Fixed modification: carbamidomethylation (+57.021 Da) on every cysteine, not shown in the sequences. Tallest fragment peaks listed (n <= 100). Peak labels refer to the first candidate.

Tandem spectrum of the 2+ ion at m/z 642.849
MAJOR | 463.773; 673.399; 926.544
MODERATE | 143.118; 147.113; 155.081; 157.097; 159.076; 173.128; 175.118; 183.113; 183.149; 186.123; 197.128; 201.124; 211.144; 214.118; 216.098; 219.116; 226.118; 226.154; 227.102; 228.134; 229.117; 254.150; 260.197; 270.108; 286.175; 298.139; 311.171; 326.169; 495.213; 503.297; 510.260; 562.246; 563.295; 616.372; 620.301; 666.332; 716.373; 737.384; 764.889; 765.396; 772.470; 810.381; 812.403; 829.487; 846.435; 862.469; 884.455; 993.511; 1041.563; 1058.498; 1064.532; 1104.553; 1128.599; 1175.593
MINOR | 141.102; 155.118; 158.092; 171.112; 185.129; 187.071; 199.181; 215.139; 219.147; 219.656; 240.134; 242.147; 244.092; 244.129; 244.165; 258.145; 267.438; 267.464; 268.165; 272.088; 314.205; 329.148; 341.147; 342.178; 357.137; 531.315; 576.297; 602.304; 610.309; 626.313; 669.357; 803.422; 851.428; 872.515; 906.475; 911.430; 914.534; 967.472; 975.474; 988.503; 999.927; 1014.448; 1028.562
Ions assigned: y1 +R = 175.12, y5 = 503.30, y6 +L = 616.37, y7 +G = 673.40, y8 +V = 772.47, y9 +G = 829.49, y10 +P = 926.54, y10²⁺ = 463.77, y11 +D = 1041.56, y12 +S = 1128.60, b1 +[Carbamyl]-L = 157.10, b2 +S = 244.13, y1-NH3 = 158.09, b2-H2O = 226.12, b3-H2O = 341.15, b5-H2O = 495.21, int(GL-CO) = 143.12, int(PG) = 155.08, int(GL) = 171.11, int(LS-CO) = 173.13, int(LS-H2O) = 183.11, int(AL) = 185.13, int(LS) = 201.12, int(GVG) = 214.12, int(GLG) = 228.13, int(LGA) = 242.15, int(PGV) = 254.15, int(DPG) = 270.11, int(PGVG) = 311.17
Leading candidate: [Carbamyl]-LSDPGVGLGALSR
Match confidence: 99%
Other candidates: none in contention
Modifications: carbamylation on the N-terminus; Calculated mass: 1283.6834 Da; Explained intensity: 52%; Bond coverage: 9 of 12; Observed mass: 1283.683 Da; Order taken from the database: G9-S12

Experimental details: Species sampled: Homo sapiens. Digestion enzyme: trypsin. Ion dissociation was performed by HCD.